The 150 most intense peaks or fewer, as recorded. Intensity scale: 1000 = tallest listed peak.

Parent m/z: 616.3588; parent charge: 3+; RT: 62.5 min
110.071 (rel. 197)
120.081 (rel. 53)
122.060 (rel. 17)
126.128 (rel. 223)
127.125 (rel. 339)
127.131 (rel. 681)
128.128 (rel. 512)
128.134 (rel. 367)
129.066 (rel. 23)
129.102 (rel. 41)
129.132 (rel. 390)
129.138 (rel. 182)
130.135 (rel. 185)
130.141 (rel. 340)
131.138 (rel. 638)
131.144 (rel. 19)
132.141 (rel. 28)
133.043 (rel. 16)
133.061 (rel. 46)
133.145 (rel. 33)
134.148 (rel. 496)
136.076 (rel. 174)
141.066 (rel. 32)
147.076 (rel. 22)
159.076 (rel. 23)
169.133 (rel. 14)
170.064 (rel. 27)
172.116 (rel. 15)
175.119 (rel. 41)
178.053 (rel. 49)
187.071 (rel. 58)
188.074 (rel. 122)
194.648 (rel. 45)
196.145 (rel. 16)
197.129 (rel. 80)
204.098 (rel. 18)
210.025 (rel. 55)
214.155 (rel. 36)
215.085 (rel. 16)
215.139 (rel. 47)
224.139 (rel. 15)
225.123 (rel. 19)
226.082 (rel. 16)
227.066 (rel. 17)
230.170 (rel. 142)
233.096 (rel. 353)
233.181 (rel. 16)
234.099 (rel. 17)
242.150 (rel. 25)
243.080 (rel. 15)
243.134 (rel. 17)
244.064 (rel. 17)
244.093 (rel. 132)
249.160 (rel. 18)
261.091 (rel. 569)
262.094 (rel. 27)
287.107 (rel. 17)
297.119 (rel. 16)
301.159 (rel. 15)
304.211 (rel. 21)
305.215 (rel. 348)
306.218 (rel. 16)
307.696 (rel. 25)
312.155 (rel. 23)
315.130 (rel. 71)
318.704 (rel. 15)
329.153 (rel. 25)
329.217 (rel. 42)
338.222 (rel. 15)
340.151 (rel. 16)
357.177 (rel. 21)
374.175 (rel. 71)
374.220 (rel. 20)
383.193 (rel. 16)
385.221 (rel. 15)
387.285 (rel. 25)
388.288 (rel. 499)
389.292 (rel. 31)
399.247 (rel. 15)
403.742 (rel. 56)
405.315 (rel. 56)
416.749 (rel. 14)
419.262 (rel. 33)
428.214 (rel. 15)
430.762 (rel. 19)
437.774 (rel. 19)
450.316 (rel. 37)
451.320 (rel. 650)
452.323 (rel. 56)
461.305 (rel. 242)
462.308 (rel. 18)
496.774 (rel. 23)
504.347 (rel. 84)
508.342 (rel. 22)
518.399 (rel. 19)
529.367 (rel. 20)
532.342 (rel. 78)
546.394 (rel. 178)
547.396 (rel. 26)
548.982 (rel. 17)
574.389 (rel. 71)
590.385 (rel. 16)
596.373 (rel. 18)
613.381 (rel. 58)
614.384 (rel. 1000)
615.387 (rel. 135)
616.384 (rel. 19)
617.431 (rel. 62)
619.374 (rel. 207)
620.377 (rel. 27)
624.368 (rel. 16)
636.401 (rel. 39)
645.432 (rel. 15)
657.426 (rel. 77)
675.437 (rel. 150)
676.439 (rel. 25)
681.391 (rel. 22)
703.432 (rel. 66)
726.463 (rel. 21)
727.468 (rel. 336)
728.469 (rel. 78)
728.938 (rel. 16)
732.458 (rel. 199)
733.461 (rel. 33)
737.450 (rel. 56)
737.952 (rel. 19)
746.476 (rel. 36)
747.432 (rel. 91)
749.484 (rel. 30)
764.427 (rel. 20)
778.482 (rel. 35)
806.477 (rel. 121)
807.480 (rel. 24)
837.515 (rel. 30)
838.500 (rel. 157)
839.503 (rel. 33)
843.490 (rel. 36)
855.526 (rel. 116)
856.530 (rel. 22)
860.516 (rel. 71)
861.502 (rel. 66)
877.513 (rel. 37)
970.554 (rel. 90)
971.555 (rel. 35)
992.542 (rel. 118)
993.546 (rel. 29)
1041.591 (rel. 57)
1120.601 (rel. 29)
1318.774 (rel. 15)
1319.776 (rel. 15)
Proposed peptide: MELK[TMTpro]ADQLYK[TMTpro] (high)
PTMs: a TMTpro tag on K4 and a TMTpro tag on K10; Chemical formula: C71[13C]14H141N15[15N]4O23S; Backbone bonds with an ion: 8 of 9; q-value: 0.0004; Residues whose order the peaks leave open: M1-E2
What each peak is: 451.320 is y1 | 614.384 is y2 | 307.696 is y2++ | 727.468 is y3 | 855.526 is y4 | 970.554 is y5 | 1041.591 is y6 | 737.450 is y7++ | 261.091 is b2 | 374.175 is b3 | 806.477 is b4 | 403.742 is b4++ | 877.513 is b5 | 992.542 is b6 | 496.774 is b6++ | 1120.601 is b7 | 596.373 is y2-H2O | 837.515 is y4-H2O | 838.500 is y4-NH3 | 728.938 is y7-NH3++ | 243.080 is b2-H2O | 233.096 is a2 | 778.482 is a4 | 159.076 is internal AD-CO | 187.071 is internal AD | 214.155 is internal QL-CO | 215.139 is internal EL-CO | 225.123 is internal EL-H2O | 242.150 is internal QL | 243.134 is internal EL | 244.093 is internal DQ | 315.130 is internal ADQ | 357.177 is internal DQL | 428.214 is internal ADQL | 504.347 is internal K[TMTpro]A | 518.399 is internal LK[TMTpro]-CO | 546.394 is internal LK[TMTpro] | 617.431 is internal LK[TMTpro]A | 619.374 is internal K[TMTpro]AD | 657.426 is internal ELK[TMTpro]-H2O | 675.437 is internal ELK[TMTpro] | 732.458 is internal LK[TMTpro]AD | 746.476 is internal ELK[TMTpro]A | 747.432 is internal K[TMTpro]ADQ | 136.076 is Y immonium | 305.215 is intact tag | 126.128 is reporter ion | 127.125 is reporter ion | 127.131 is reporter ion | 128.128 is reporter ion | 128.134 is reporter ion | 129.132 is reporter ion | 129.138 is reporter ion | 130.135 is reporter ion | 130.141 is reporter ion | 131.138 is reporter ion | 131.144 is reporter ion | 132.141 is reporter ion | 133.145 is reporter ion | 134.148 is reporter ion | 234.099 is a2 isotope | 262.094 is b2 isotope | 306.218 is intact tag isotope | 452.323 is y1 isotope | 547.396 is internal LK[TMTpro] isotope | 615.387 is y2 isotope | 620.377 is internal K[TMTpro]AD isotope | 676.439 is internal ELK[TMTpro] isotope | 728.469 is y3 isotope | 733.461 is internal LK[TMTpro]AD isotope | 737.952 is y7++ isotope | 807.480 is b4 isotope | 839.503 is y4-NH3 isotope | 856.530 is y4 isotope | 971.555 is y5 isotope | 993.546 is b6 isotope

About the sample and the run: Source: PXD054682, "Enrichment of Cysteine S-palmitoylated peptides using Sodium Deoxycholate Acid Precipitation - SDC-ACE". Species listed for the study: Acyrthosiphon pisum and Mus musculus. Sample details: material: tissue membrane protein fraction (pooled TMT mix of six tissues); tmt channels: kidney, heart, brain, liver, brown adipose tissue, white adipose tissue (2 replicates each), tissue mixture; extract: SDC-ACE enriched de-palmitoylated peptides; method: TMTpro labelling, high pH RP fractionation, Orbitrap Exploris 480, HCD; fraction: high pH fraction 05. enzyme=trypsin. Peptide fragmentation: HCD.